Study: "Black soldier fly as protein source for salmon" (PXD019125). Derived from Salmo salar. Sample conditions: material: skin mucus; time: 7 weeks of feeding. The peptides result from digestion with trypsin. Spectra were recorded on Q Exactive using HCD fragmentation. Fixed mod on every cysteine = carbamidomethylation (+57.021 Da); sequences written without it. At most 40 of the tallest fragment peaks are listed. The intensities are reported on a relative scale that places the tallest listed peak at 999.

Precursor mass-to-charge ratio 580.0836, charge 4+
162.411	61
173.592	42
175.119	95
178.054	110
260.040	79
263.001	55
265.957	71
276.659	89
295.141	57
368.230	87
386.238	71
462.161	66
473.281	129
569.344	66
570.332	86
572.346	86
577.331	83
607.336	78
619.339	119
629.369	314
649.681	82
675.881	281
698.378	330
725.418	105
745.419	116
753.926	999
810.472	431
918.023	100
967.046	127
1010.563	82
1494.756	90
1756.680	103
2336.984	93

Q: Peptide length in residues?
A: Residues: 22.

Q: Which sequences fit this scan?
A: KGLSPSQIGVILRDSHGVAQVR
Confidence: 0.99
Other contenders: none close

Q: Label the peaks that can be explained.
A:
- y1, 175.12
- b6-H2O(2+), 276.66
- b4-H2O, 368.23
- b4, 386.24
- y4, 473.28
- b6, 570.33
- y5, 572.35
- y11(2+), 619.34
- y6, 629.37
- y12(2+), 675.88
- b7, 698.38
- y13(2+), 725.42
- y14-NH3(2+), 745.42
- y14(2+), 753.93
- y15(2+), 810.47
- y17(2+), 918.02

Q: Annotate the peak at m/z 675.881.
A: m/z 675.881 is assigned as y12(2+), that is, the last 12 residues (ILRDSHGVAQVR), charge 2+.

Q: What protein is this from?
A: Small ribosomal subunit protein uS15 (RS13, C0H753), residues 158 to 179 (other genes whose proteins hold it: 1).

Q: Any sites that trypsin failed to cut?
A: The chain stayed uncut after K1 and R13, which makes 2.